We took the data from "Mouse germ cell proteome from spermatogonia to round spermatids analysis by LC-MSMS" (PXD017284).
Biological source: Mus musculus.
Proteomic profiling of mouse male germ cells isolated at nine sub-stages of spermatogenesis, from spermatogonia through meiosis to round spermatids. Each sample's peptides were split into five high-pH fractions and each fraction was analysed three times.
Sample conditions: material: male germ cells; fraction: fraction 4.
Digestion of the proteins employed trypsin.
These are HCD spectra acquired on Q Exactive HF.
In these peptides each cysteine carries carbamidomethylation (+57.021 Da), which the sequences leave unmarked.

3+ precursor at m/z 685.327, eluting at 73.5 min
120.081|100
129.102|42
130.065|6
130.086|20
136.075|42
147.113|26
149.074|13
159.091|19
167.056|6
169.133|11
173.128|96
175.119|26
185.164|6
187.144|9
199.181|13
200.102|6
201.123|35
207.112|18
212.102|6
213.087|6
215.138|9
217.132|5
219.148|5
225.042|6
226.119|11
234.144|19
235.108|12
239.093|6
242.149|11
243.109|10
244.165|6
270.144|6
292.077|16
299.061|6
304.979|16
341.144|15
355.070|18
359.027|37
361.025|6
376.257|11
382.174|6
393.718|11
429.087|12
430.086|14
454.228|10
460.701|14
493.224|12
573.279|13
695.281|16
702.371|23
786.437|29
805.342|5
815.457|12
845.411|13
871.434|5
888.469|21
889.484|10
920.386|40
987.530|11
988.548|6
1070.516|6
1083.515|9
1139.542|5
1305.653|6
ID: IGNFTIQNVFPQSDGDSSK
Chance of being right: 0.90
Modifications: none; Formula: C89H136N24O32; Bonds covered: 6 of 18; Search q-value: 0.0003; Protein: Heat shock 70 kDa protein 4L (Hspa4l, P48722); Residues: 459-477; Order taken from the database: I1-V9, P11-Q12, S13-D14, G15-S17
Annotated peaks:
120.081|100 <Imm-F>
129.102|42 <y1-H2O>
130.065|6 <?>
130.086|20 <y1-NH3>
136.075|42 <?>
147.113|26 <y1>
149.074|13 <?>
159.091|19 <?>
167.056|6 <?>
169.133|11 <?>
173.128|96 <?>
175.119|26 <?>
185.164|6 <?>
187.144|9 <?>
199.181|13 <?>
200.102|6 <?>
201.123|35 <?>
207.112|18 <?>
212.102|6 <?>
213.087|6 <?>
215.138|9 <?>
217.132|5 <?>
219.148|5 <?>
225.042|6 <?>
226.119|11 <?>
234.144|19 <y2>
235.108|12 <?>
239.093|6 <?>
242.149|11 <?>
243.109|10 <?>
244.165|6 <?>
270.144|6 <?>
292.077|16 <?>
299.061|6 <?>
304.979|16 <?>
341.144|15 <?>
355.070|18 <?>
359.027|37 <?>
361.025|6 <?>
376.257|11 <?>
382.174|6 <?>
393.718|11 <?>
429.087|12 <?>
430.086|14 <?>
454.228|10 <?>
460.701|14 <y9^2>
493.224|12 <y5>
573.279|13 <?>
695.281|16 <y7>
702.371|23 <?>
786.437|29 <?>
805.342|5 <?>
815.457|12 <?>
845.411|13 <?>
871.434|5 <b8-NH3>
888.469|21 <?>
889.484|10 <?>
920.386|40 <y9>
987.530|11 <b9>
988.548|6 <?>
1070.516|6 <?>
1083.515|9 <?>
1139.542|5 <?>
1305.653|6 <?>